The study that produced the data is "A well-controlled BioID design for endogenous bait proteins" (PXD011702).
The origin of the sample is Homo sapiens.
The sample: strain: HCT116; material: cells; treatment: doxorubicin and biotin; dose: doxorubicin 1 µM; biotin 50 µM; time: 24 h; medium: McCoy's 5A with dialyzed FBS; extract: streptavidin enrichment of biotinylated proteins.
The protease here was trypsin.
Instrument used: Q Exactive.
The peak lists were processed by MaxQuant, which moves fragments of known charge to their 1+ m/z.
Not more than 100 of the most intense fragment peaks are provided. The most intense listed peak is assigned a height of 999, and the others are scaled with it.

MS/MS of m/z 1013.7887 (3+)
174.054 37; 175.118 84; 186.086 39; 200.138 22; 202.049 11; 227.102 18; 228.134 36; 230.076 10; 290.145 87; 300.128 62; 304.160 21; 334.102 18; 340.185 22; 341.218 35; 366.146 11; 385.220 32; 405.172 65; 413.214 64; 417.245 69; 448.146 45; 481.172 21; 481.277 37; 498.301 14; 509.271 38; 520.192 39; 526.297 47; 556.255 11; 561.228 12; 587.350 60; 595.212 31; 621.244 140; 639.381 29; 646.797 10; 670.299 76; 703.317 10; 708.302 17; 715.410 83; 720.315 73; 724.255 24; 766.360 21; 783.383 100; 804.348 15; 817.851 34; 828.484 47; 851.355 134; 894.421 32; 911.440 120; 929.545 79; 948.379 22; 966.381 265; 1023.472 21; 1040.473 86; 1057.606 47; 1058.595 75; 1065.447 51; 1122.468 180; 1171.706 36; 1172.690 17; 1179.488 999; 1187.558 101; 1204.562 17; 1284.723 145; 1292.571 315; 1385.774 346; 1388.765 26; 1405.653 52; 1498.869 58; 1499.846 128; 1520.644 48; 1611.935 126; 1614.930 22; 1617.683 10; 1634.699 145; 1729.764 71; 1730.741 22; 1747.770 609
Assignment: LPESENLQEFW(+31.99)DNLIGGVDMVTDDDR - high
Mods: dioxidation on W11 | Elemental formula: C129H195N33O50S | Theoretical neutral mass: 3038.3451 Da | Taxon: Homo sapiens | Neutral mass: 3038.344 Da
Peaks accounted for: 175.12 [y(1)]; 290.15 [y(2)]; 405.17 [y(3)]; 520.19 [y(4)]; 621.24 [y(5)]; 720.32 [y(6)]; 851.36 [y(7)]; 966.38 [y(8)]; 1065.45 [y(9)]; 1122.47 [y(10)]; 1179.49 [y(11)]; 1292.57 [y(12)]; 646.80 [y(12) 2+]; 340.19 [b(3)]; 556.26 [b(5)]; 670.30 [b(6)]; 783.38 [b(7)]; 911.44 [b(8)]; 1040.47 [b(9)]; 1187.56 [b(10)]; 1520.64 [b(12)]; 1634.70 [b(13)]; 1747.77 [b(14)]; 948.38 [y(8)-H2O]; 766.36 [b(7)-NH3]; 894.42 [b(8)-NH3]; 1023.47 [b(9)-NH3]; 1617.68 [b(13)-NH3]; 1729.76 [b(14)-H2O]; 1730.74 [b(14)-NH3]; 200.14 [int. NL-CO]; 227.10 [int. PE]; 228.13 [int. NL]; 230.08 [int. DN]; 334.10 [int. W(+31.99)D]; 341.22 [int. NLI]; 366.15 [int. FW(+31.99)]; 448.15 [int. W(+31.99)DN]; 481.17 [int. FW(+31.99)D]; 561.23 [int. W(+31.99)DNL]; 595.21 [int. FW(+31.99)DN]